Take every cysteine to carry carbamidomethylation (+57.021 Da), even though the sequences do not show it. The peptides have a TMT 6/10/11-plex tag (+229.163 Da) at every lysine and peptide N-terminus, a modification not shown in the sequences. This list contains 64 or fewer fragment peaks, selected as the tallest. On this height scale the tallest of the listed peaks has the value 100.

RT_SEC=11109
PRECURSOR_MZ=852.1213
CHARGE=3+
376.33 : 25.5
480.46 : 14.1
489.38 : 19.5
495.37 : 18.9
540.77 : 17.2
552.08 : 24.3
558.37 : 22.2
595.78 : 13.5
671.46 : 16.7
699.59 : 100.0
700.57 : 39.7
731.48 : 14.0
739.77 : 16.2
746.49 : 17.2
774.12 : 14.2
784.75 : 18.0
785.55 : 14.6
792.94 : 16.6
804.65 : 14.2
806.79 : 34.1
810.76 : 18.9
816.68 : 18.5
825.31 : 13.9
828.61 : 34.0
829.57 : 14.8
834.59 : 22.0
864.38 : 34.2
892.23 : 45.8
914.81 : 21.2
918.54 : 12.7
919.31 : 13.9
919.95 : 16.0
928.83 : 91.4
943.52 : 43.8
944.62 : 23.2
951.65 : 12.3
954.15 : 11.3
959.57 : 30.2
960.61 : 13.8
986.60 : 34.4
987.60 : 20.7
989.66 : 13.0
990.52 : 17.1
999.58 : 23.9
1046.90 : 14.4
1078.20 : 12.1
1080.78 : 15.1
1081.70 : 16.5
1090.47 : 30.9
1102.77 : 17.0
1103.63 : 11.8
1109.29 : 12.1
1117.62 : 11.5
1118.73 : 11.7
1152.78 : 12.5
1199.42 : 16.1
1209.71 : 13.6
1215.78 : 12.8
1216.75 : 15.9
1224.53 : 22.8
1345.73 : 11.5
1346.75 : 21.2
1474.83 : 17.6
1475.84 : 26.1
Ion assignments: y1 (376.33); y2 (489.38); y4 (699.59); y5 (828.61); y6 (943.52); y7 (1080.78); y8 (1209.71); b3 (558.37); b4 (671.46); b7 (986.60); b8 (1117.62); b9 (1216.75); b10 (1345.73); b11 (1474.83); b12++ (806.79); b13++ (864.38); b14++ (928.83); b17++ (1090.47); y4 iso1 (700.57); y5 iso1 (829.57); y6 iso1 (944.62); b7 iso1 (987.60)
Match: NVDLLSDMVQ(deam)EHDEPILK
How sure: high, 95%
Theoretical neutral mass: 2553.3402 Da
Precursor error: +0.7 ppm
Explained intensity: 48%
Bond coverage: 12 of 17
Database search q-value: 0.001
Residues whose order the peaks leave open: N1-D3, L5-D7, P15-I16

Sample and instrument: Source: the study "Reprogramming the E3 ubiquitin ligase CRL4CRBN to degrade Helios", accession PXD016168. Material from Homo sapiens was analysed. Experimental condition: run type: fraction series; strain: Jurkat; material: cells; health: T-cell acute lymphoblastic leukemia cell line; time: 4 hours; tmt channels: vehicle (DMSO) x3, ALV1 1 µM, ALV2 1 µM; fraction: 17. Digestion was done with trypsin. MS/MS on Orbitrap Fusion Lumos, fragmentation by CID. MS2 resolution: low (0.5 m/z tolerance).